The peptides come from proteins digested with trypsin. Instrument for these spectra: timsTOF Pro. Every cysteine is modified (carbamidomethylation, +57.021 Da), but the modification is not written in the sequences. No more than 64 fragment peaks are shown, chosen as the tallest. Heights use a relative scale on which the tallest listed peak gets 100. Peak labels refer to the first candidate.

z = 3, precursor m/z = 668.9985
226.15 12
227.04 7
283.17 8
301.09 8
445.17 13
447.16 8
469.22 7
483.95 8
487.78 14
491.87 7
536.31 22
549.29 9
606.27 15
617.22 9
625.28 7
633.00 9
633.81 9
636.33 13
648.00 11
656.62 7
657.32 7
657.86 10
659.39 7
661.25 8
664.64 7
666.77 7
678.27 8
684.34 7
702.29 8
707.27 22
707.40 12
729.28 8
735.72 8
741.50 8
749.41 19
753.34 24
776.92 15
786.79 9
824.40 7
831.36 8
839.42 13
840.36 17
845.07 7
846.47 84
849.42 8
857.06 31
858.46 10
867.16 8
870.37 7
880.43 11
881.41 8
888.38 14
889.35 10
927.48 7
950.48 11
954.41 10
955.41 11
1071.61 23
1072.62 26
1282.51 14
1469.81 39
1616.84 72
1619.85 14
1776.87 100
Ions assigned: 487.78 y9++, 536.31 y10++, 549.29 y5, 636.33 y6, 749.41 y7, 846.47 y8, 870.37 b8-CH4SO, 880.43 y16-NH3++, 1071.61 y10, 1072.62 y10 isotope, 1469.81 y14, 1616.84 y15, 1776.87 y16
Peptide matches:
1. DLCM[Oxidation]GNNIPKPLSTATTR (0.99)
Mods: oxidation on M4
Precursor mass error: -1.6 ppm
Observed mass: 2003.974 Da
Stretches of unproven order: D1-L2, G5-I8, T14-R18